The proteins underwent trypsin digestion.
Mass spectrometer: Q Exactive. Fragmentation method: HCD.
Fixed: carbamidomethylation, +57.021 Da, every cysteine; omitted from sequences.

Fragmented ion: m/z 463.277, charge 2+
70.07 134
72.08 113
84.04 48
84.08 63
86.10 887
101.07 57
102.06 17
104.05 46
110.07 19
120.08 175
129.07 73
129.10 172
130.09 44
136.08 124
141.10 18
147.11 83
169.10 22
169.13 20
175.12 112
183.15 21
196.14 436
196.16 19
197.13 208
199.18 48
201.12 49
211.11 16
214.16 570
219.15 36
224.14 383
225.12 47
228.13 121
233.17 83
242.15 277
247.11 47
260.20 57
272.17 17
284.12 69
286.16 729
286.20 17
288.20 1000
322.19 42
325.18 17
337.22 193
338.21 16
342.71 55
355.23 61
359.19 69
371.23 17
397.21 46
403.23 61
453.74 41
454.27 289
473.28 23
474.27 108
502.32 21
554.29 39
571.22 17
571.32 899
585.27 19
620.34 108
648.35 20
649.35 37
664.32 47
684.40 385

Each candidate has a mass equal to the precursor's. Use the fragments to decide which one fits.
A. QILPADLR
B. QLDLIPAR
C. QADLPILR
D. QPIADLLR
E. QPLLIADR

QILPADLR, candidate A. How many b and y ions match? 10 for A, 4 for B, 2 for C, 2 for D and 2 for E.

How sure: almost certain
Ion assignments: 288.20 = y2; 571.32 = y5; 86.10 = imm. L/I; 286.16 = y5^2+; 214.16 = a2; 684.40 = y6; 224.14 = b2-H2O; 454.27 = p-H2O^2+; 242.15 = b2; 337.22 = b3-H2O; 70.07 = imm. P; 175.12 = y1; 620.34 = b6-H2O; 474.27 = y4; 284.12 = internal PAD; 355.23 = b3; 403.23 = y3; 101.07 = a1; 342.71 = y6^2+; 84.04 = imm. Q-NH3; 225.12 = b2-NH3; 397.21 = internal LPAD; 554.29 = y5-NH3; 169.10 = internal PA; 141.10 = internal PA-CO